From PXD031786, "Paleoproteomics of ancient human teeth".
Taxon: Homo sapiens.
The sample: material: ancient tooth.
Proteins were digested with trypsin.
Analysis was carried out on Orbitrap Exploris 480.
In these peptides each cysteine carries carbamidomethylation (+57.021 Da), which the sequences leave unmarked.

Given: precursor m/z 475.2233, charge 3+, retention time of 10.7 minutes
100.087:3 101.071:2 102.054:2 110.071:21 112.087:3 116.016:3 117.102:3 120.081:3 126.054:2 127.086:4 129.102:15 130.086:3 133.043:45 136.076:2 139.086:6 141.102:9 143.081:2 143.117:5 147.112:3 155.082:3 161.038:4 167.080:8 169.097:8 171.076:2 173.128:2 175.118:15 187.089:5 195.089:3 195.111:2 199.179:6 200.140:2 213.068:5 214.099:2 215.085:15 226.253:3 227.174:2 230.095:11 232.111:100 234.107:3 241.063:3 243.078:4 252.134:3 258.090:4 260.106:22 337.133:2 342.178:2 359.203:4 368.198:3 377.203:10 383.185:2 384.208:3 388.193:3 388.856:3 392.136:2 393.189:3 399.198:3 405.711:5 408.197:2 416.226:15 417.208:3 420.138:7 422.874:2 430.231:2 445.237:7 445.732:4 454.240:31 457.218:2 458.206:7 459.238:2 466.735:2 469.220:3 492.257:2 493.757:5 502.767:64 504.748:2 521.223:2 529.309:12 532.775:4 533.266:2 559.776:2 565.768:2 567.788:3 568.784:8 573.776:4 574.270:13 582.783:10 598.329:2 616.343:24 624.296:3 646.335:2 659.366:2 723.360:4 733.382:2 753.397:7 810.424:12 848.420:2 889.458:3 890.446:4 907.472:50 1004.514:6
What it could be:
* CVCPPGHSLGPSR (99%)
PTMs: only the fixed ones; Molecular formula: C58H94N20O18S2; Bond coverage: 10 of 12; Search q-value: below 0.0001; Organism: Homo sapiens; Order not fixed by the main ion series: C1-V2, P11-S12
Fragment matches: 175.12 [y1 +R]; 359.20 [y3 +PS]; 416.23 [y4 +G]; 529.31 [y5 +L]; 616.34 [y6 +S]; 753.40 [y7 +H]; 377.20 [y7^2]; 810.42 [y8 +G]; 405.71 [y8^2]; 907.47 [y9 +P]; 454.24 [y9^2]; 1004.51 [y10 +P]; 502.77 [y10^2]; 582.78 [y11^2 +C]; 388.86 [y11^3]; 260.11 [b2 +CV]; 420.14 [b3 +C]; 342.18 [y3-17]; 399.20 [y4-17]; 598.33 [y6-18]; 368.20 [y7-18^2]; 889.46 [y9-18]; 890.45 [y9-17]; 445.24 [y9-18^2]; 445.73 [y9-17^2]; 493.76 [y10-18^2]; 573.78 [y11-18^2]; 574.27 [y11-17^2]; 133.04 [a1]; 232.11 [a2]; 392.14 [a3]; 469.22 [precursor-18^3]; 127.09 [int(PG-28)]; 155.08 [int(PG)]; 195.09 [int(GH)]; 195.11 [int(PP)]; 230.10 [int(CP-28)]; 252.13 [int(PPG)]; 258.09 [int(CP)]; 492.26 [int(PGHSL)]; 110.07 [H immonium]; 112.09 [R-17 immonium]